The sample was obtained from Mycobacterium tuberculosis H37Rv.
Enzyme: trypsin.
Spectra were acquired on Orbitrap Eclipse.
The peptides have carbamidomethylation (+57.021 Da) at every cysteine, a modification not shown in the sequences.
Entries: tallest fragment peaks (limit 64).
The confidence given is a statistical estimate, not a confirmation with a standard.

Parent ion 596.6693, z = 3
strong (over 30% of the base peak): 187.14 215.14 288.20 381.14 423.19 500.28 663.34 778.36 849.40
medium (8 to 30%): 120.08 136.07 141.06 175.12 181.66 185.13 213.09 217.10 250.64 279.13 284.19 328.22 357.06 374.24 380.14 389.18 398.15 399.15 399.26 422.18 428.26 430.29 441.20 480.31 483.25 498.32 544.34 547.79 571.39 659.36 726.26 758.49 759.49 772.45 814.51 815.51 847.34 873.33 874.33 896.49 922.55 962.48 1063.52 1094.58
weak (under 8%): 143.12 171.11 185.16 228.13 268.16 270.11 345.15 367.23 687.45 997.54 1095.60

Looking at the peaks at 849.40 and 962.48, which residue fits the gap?
The two peaks differ by 113.08; this matches leucine or isoleucine (L/I), residue mass 113.08.

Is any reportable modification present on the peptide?
No modifications to list.

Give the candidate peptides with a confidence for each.
* TILAVVQTLADYPDIR, confident

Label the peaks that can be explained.
136.07 = imm Y | 143.12 = int AV-CO | 171.11 = int AV | 175.12 = y1 | 185.13 = int LA | 187.14 = a2 | 213.09 = int PD | 215.14 = b2 | 228.13 = int VQ | 250.64 = y4++ | 284.19 = int LAV | 288.20 = y2 | 328.22 = b3 | 399.26 = b4 | 480.31 = b5-H2O | 483.25 = y4-NH3 | 498.32 = b5 | 500.28 = y4 | 663.34 = y5 | 778.36 = y6 | 849.40 = y7 | 922.55 = b9-NH3 | 962.48 = y8 | 1063.52 = y9
Another precursor seems to contribute: TEMADDLAAVLDGLGVAK (3+, m/z 596.97): 374.24 = y4 | 544.34 = y6 | 659.36 = y7 | 772.45 = y8 | 847.34 = b8